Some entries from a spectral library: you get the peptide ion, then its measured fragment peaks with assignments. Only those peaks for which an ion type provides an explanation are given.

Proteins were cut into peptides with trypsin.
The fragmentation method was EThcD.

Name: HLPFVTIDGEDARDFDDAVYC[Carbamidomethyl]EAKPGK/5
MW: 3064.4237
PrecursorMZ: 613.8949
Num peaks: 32
297.673 34 b5²⁺
395.732 58 b7-H2O²⁺
404.738 52 b7²⁺
553.772 71 z10²⁺
585.603 26 z15³⁺
590.940 69 y15³⁺
594.337 50 b5
610.290 29 b16³⁺
610.489 52 precursor-NH3⁵⁺
610.689 75 precursor-NH3⁵⁺ isotope
610.889 95 precursor-NH3⁵⁺ 2nd isotope
611.290 35 z11²⁺
611.364 56 c5
668.800 51 z12²⁺
690.635 54 z18³⁺
709.642 30 z19³⁺
714.983 51 y19³⁺
747.987 33 z20³⁺
791.018 90 y21³⁺
819.360 63 z22³⁺
824.701 75 y22³⁺
825.498 28 c7
865.924 100 c15²⁺
885.400 32 c23³⁺
901.406 42 z24³⁺
971.449 29 z26³⁺
979.451 30 c26³⁺
979.787 72 c26³⁺ isotope
980.949 76 c17²⁺
997.541 90 c9
1147.536 42 c20²⁺
1228.549 37 z22²⁺
Chance of being right: 95%

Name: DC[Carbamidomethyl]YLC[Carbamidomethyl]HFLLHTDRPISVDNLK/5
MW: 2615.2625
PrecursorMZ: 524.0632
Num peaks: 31
276.065 22 b2
293.091 15 c2
473.248 15 z4
512.300 16 y9-H2O²⁺
513.296 17 z9²⁺
513.797 20 z9²⁺ isotope
520.656 30 precursor-NH3⁵⁺
520.858 19 precursor-NH3⁵⁺ isotope
521.058 21 precursor-NH3⁵⁺ 2nd isotope
521.257 19 precursor-NH3⁵⁺ 3rd isotope
570.809 18 z10²⁺
572.315 29 z5
584.658 47 z15³⁺
589.994 16 y15³⁺
621.332 49 z11²⁺
659.347 41 z6
682.660 28 c16³⁺
688.815 100 c10²⁺
715.683 38 c17³⁺
716.019 59 c17³⁺ isotope
726.719 26 y18³⁺
727.054 38 y18³⁺ isotope
739.337 26 c11²⁺
754.025 89 c18³⁺
775.734 34 z19³⁺
792.040 59 c19³⁺
796.851 40 c12²⁺
802.946 20 z14²⁺
803.450 23 z14²⁺ isotope
829.734 50 c20³⁺
1013.393 37 c7
Chance of being right: 90%